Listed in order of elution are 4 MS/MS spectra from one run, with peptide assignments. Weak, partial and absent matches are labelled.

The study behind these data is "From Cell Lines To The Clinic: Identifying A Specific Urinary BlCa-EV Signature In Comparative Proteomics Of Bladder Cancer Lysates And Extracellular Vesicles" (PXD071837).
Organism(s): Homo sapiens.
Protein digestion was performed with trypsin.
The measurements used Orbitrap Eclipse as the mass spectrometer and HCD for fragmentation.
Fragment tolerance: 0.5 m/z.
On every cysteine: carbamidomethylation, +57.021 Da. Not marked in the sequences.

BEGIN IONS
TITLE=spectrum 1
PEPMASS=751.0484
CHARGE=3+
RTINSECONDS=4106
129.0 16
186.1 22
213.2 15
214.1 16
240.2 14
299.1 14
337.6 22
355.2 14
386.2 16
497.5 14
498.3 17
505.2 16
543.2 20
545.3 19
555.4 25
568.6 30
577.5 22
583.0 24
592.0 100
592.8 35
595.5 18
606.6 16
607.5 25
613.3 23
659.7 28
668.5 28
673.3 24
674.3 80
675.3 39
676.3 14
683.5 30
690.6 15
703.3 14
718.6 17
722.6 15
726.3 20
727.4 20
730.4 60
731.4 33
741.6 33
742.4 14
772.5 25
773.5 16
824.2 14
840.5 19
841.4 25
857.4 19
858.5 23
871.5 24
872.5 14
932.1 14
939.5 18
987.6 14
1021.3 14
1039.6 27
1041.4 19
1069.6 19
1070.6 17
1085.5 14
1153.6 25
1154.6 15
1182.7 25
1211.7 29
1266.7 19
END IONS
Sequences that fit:
1. ALHEGVGSGSGSPDGAVVQGLVEK with an M+1 precursor, 45%
2. ALHEGVGSGSGSPDGAVVQ[Deamidated]GLVEK, 10%
Marked peaks (first sequence):
ion	m/z
y16-H2O²⁺	741.6
y12	1211.7
b12	1039.6
b6	607.5
y7	772.5
y8	871.5
y6	673.3
y5	545.3
y12²⁺	606.6
y7 iso1	773.5
b16²⁺	690.6
y8 iso1	872.5

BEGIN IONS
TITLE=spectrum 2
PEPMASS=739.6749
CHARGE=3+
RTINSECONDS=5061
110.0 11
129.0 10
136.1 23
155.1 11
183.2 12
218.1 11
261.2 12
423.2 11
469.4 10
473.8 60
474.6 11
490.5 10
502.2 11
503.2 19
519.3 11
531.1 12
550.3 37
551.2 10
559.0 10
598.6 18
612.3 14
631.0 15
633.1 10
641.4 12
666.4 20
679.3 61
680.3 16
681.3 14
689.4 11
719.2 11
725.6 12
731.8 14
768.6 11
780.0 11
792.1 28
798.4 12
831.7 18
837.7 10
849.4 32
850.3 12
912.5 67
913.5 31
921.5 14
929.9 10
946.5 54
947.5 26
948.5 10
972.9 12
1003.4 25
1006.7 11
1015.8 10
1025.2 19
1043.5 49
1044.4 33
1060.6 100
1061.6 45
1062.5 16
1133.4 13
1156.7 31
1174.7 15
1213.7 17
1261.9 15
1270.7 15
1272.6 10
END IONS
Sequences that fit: no reliable match

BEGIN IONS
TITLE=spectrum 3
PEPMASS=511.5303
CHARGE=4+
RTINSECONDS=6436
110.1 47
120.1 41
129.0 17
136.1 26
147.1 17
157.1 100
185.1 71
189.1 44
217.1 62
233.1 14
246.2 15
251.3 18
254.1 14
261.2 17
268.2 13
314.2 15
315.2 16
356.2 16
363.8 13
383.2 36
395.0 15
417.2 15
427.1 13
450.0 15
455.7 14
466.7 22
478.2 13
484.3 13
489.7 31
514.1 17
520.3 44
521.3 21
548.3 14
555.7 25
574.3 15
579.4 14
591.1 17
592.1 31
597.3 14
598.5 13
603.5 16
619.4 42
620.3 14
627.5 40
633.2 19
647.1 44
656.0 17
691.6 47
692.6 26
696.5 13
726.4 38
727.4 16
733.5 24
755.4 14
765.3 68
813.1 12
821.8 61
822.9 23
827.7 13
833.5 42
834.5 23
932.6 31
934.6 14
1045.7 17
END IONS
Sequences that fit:
1. SPSELFAQ[Deamidated]HIVTIVHHVK, 85%
Explained intensity: 40%
Cleavages seen: 11 of 17
Protein's organism: Homo sapiens
Order not shown by the fragments: S1-P2, S3-L5, F6-Q8, T12-I13
Marked peaks:
ion	m/z
a2	157.1
b2	185.1
y13²⁺	765.3
imm(H)	110.1
y4	520.3
y5	619.4
y7	833.5
imm(F)	120.1
y3	383.2
y8	932.6
y10²⁺	592.1
y7 iso1	834.5
y1	147.1
y9	1045.7
y2	246.2
y7²⁺	417.2
y5 iso1	620.3
b3-H2O	254.1

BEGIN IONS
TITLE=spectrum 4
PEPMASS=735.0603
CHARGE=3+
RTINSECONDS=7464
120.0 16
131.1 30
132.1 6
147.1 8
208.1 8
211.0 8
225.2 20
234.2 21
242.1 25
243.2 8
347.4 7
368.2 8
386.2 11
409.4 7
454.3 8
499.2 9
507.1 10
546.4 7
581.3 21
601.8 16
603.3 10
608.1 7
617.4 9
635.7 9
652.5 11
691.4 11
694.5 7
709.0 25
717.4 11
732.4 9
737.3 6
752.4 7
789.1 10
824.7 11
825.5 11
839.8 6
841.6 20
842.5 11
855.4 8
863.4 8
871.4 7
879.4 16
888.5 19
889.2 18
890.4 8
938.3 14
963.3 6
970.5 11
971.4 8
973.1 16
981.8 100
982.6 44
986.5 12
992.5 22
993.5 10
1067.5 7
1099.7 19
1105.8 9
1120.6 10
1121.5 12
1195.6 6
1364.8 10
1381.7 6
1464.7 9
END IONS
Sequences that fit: none found